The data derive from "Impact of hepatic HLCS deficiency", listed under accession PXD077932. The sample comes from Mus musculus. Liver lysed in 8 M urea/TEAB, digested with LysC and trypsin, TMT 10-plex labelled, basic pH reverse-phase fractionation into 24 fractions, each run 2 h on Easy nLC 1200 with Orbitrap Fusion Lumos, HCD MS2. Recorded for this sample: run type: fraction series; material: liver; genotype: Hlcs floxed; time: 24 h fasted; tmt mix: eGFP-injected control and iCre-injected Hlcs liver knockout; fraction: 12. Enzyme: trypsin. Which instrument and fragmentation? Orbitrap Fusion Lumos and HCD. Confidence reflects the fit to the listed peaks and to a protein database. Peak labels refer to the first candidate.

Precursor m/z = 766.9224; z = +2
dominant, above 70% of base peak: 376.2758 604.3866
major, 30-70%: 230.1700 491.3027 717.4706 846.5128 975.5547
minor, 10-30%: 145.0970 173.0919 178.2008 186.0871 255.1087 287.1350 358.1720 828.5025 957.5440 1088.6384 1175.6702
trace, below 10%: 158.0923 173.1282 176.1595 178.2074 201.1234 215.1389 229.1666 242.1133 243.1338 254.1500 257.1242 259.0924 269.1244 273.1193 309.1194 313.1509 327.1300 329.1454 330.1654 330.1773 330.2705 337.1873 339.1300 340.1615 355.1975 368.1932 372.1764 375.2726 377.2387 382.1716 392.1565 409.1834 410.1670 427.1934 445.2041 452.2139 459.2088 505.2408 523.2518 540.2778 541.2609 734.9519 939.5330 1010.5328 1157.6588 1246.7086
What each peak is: y1 +K[+229.1629] 376.28, y2 +D 491.30, y3 +I 604.39, y4 +I 717.47, y5 +E 846.51, y6 +E 975.55, y7 +L 1088.64, y8 +S 1175.67, y9 +A 1246.71, b2 +TA 173.09, b3 +N 287.14, b4 +A 358.17, b5 +S 445.20, y5-H2O 828.50, y6-H2O 957.54, y8-H2O 1157.66, b3-H2O 269.12, b4-H2O 340.16, b5-H2O 427.19, b6-H2O 540.28, b6-NH3 541.26, a2 145.10, a4 330.18, internal AN-CO 158.09, internal SL-CO 173.13, internal AN 186.09, internal SL 201.12, internal LE-CO 215.14, internal LE 243.13, internal NAS-H2O 255.11, internal ANA 257.12, internal EE 259.09, internal NAS 273.12, internal SLE 330.17, internal LEE 372.18, internal SLEE 459.21, tag ion 230.17
Top hit: TANASLEEIIDK[+229.1629]
Certainty: secure
Competing matches: n/a
PTMs: a TMT 6/10/11-plex tag on K12; Chemical formula: C63[13C]4H114N15[15N]O24; Error: +0.4 ppm; Matched intensity: 86%; Organism: Mus musculus; Residues the ladder does not order: T1-A2